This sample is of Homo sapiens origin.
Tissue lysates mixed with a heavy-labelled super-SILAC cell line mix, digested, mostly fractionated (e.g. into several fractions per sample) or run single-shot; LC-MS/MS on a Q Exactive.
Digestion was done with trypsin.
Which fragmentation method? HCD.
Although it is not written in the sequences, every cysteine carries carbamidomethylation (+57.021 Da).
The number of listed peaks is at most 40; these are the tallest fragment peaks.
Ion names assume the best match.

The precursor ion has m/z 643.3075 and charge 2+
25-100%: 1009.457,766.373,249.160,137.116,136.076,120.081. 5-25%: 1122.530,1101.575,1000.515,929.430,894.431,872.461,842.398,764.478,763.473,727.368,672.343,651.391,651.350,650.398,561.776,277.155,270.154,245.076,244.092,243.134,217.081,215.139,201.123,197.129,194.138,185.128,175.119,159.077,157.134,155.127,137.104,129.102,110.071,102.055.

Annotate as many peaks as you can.
1009.457 -> y8, 249.160 -> a2, 136.076 -> imm(Y), 766.373 -> y6, 185.128 -> int(AL), 157.134 -> int(AL-CO), 894.431 -> y7, 175.119 -> y1, 102.055 -> imm(E), 277.155 -> b2, 561.776 -> y9++, 651.350 -> y5, 244.092 -> int(N[Deamidated]Q)

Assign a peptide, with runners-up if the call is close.
YLN[Deamidated]QDYEALR 0.98

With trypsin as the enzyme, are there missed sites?
No missed sites.

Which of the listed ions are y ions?
y1, y5, y6, y7, y8 and y9.